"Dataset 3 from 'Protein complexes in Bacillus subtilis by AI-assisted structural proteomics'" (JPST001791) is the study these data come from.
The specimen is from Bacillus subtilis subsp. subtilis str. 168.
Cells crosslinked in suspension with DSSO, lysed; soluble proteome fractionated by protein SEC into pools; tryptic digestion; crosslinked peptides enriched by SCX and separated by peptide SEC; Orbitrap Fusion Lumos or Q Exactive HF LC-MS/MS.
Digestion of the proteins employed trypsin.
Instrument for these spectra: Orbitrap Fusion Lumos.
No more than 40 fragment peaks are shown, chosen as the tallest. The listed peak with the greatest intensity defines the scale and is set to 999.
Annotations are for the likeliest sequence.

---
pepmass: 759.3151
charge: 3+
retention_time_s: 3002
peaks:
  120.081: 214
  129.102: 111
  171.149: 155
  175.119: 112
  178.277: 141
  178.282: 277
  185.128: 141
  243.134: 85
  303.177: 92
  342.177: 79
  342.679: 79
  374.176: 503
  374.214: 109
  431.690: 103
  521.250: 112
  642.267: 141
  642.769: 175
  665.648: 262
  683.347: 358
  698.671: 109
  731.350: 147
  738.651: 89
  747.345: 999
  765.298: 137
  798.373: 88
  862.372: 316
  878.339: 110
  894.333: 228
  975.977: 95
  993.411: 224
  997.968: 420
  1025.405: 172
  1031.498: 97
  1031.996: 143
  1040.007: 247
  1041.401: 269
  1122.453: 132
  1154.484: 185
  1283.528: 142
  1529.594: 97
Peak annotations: y1+ at 175.119; y2+ at 303.177; y3+ at 374.214; y4+ at 521.250; y6+ at 747.345; y6++ at 374.176; y7+ at 862.372; y7++ at 431.690; y8+ at 993.411; y9+ at 1122.453; b7+ at 894.333; b8+ at 1041.401; b9+ at 1154.484; b10+ at 1283.528; b10++ at 642.267; b12+ at 1529.594; y6-CH4SO+ at 683.347; y6-CH4SO++ at 342.177; y7-CH4SO+ at 798.373; internal LE at 243.134; imm F at 120.081; b10++ iso1 at 642.769
Potential peptides:
  KM(ox)DENMEFLEMDPEM(ox)AQR [0.55]
  KMDENM(ox)EFLEMDPEM(ox)AQR [0.45]
From protein: Vegetative protein 296 (sufC, P80866)
Residues: 125-142
Observed mass: 2274.923 Da